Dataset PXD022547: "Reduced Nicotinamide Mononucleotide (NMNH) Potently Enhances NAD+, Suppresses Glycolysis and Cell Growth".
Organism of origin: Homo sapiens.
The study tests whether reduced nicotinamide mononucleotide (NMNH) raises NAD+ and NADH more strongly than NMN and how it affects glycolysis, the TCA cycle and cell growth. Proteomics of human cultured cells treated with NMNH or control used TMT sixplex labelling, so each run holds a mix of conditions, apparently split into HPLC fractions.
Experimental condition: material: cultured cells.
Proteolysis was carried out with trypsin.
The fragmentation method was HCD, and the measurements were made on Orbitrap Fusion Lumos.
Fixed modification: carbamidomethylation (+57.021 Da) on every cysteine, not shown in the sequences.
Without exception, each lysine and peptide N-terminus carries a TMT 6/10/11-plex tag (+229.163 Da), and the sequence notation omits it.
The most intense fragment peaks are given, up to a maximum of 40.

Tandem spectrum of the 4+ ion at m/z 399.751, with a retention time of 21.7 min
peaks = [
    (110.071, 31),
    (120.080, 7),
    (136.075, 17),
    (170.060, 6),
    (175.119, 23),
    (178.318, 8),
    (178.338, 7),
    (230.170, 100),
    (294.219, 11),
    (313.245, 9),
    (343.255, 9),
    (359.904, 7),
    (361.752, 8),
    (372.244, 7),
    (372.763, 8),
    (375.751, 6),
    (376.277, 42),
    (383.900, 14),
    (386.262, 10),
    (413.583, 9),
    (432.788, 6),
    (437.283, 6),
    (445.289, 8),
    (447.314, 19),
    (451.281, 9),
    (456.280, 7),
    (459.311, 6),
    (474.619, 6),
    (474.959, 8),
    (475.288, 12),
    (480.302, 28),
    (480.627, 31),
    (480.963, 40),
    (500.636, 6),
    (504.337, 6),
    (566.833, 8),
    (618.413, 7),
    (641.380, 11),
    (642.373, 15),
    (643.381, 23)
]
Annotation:
- 376.277: y(1)
- 447.314: y(2)
- 294.219: b(1)++
- 375.751: b(2)++
- 383.900: b(5)+++
- 445.289: b(3)-NH3++
- 566.833: b(5)-NH3++
- 136.075: immonium Y
- 230.170: cleaved tag
Candidate peptides:
1. KYRQDAK [probable]
Theoretical neutral mass: 1594.9764 Da
Matched intensity: 37%
Cleavages seen: 4 of 6
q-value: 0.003
Neutral mass: 1594.975 Da
Residues the ladder does not order: R3-D5